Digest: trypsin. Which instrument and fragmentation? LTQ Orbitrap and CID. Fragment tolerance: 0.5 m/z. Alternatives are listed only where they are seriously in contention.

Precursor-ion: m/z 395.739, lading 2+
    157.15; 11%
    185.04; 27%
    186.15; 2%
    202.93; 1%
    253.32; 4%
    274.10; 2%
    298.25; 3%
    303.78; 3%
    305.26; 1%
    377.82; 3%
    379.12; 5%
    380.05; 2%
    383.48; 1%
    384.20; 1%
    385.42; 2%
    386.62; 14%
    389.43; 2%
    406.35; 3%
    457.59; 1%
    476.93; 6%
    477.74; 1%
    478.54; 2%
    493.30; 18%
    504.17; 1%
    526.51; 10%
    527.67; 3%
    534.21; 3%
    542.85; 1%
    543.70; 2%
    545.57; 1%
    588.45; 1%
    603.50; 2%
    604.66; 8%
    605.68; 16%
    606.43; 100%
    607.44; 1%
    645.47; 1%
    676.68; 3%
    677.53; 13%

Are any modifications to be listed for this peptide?
No modification to report.

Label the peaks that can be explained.
406.35 y4+, 493.30 y5+ +S, 606.43 y6+ +L, 303.78 y6++, 677.53 y7+ +A, 185.04 b2+ +IA, 298.25 b3+ +L, 385.42 b4+ +S, 157.15 a2+, 386.62 parent-H2O++, 607.44 y6+ M+1

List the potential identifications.
1. IALSTTGK: 0.99

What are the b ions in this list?
b2, b3 and b4.

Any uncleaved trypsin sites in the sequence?
No missed sites.